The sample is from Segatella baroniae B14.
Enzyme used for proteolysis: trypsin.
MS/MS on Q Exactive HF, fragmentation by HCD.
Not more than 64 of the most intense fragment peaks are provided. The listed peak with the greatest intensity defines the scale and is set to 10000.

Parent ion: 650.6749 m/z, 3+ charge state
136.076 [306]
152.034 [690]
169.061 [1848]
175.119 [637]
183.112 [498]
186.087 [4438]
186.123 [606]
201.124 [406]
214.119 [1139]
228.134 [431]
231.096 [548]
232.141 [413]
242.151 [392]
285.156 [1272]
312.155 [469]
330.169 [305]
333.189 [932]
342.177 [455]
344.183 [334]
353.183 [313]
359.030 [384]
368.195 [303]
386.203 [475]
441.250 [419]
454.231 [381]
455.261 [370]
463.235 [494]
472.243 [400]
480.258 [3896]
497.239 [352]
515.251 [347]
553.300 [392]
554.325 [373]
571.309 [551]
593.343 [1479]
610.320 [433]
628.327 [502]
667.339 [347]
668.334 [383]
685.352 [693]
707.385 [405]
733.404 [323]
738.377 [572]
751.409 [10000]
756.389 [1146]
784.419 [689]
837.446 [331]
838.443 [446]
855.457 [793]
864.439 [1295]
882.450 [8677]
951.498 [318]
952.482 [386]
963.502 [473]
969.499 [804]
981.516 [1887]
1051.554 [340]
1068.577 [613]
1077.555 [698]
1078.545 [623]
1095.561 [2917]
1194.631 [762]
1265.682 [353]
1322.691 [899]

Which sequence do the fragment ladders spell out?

For the precursor at m/z 650.6749 in charge state 3+, the neutral mass is 1949.003 Da.

The y ions, taken from the C-terminus, build up from water plus a proton (19.018):
y1 175.119: +156.101 = R
y2 232.141: +57.022 = G
y3 333.189: +101.048 = T
y4 480.258: +147.069 = F
y5 593.343: +113.085 = L/I
y7 751.409: +158.066 = possibly A + S, or G + T (order not shown)
y8 882.450: +131.041 = M
y9 981.516: +99.066 = V
y10 1095.561: +114.045 = N
y11 1194.631: +99.070 = V
y(n) 1322.691: +128.060 = possibly Q, or A + G (order not shown)
Beyond the last y ion, up to the whole peptide (MH+): 627.32 = a stretch that the mass alone does not identify

For the b series, read from the N-terminus and start from a proton (1.007):
b2 186.087: +185.080 = possibly A + N, or G + Q (order not shown)
b3 285.156: +99.069 = V
b4 386.203: +101.047 = T
b5 515.251: +129.048 = E
b6 628.327: +113.076 = L/I
b7 685.352: +57.025 = G
b8 756.389: +71.037 = A
b9 855.457: +99.068 = V
b10 969.499: +114.042 = N
b11 1068.577: +99.078 = V

Partial sequence: <gap 185.080>VTELGAVNVM<gap 158.066>LFTGR. I and L are not distinguished.

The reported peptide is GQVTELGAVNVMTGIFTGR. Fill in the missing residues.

185.080 = GQ (calculated 185.080)
158.066 = TG (calculated 158.069)
Whole peptide: calculated 1949.004 Da, measured 1949.003.

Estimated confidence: firm
Assigned peaks: 169.061 is b2-NH3+; 175.119 is y1+; 183.112 is internal VT-H2O; 186.087 is b2+; 186.123 is internal VN-CO; 201.124 is internal VT; 214.119 is internal VN; 228.134 is internal QV; 231.096 is internal TE; 232.141 is y2+; 242.151 is internal LGA; 285.156 is b3+; 312.155 is internal VTE-H2O; 330.169 is internal VTE; 333.189 is y3+; 342.177 is internal GAVN; 344.183 is internal TEL; 368.195 is b4-H2O+; 386.203 is b4+; 463.235 is y4-NH3+; 480.258 is y4+; 497.239 is b5-H2O+; 515.251 is b5+; 593.343 is y5+; 610.320 is b6-H2O+; 628.327 is b6+; 667.339 is b7-H2O+; 685.352 is b7+; 733.404 is y7-H2O+; 738.377 is b8-H2O+; 751.409 is y7+; 756.389 is b8+; 837.446 is b9-H2O+; 855.457 is b9+; 864.439 is y8-H2O+; 882.450 is y8+; 951.498 is b10-H2O+; 952.482 is b10-NH3+; 963.502 is y9-H2O+; 969.499 is b10+; 981.516 is y9+; 1068.577 is b11+; 1077.555 is y10-H2O+; 1078.545 is y10-NH3+; 1095.561 is y10+; 1194.631 is y11+; 1322.691 is y13+